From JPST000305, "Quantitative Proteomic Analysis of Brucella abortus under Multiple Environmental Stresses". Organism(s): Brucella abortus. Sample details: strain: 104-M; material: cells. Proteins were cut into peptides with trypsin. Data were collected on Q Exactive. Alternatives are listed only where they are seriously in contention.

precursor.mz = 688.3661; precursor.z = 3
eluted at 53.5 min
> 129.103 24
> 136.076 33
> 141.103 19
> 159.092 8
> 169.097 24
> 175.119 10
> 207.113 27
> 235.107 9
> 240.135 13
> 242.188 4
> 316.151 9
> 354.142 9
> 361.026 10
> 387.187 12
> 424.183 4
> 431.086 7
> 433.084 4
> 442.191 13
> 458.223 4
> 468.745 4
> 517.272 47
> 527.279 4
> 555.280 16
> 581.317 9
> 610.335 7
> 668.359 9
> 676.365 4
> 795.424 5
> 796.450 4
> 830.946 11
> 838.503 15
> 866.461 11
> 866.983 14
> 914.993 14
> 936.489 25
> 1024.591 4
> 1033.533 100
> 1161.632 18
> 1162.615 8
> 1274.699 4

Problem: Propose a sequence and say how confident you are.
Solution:
1) YAPAASDLIKPPYTGLTER | 99%

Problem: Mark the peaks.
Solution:
- 175.12: y1
- 676.37: y6
- 936.49: y8
- 468.75: y8++
- 1033.53: y9
- 517.27: y9++
- 1161.63: y10
- 581.32: y10++
- 1274.70: y11
- 795.42: y14++
- 830.95: y15++
- 866.46: y16++
- 914.99: y17++
- 610.34: y17+++
- 235.11: b2
- 207.11: a2
- 141.10: internal AP-CO
- 169.10: internal AP
- 240.14: internal APA
- 242.19: internal IK
- 316.15: internal SDL
- 387.19: internal ASDL
- 442.19: internal PAASD
- 555.28: internal PAASDL
- 136.08: Y immonium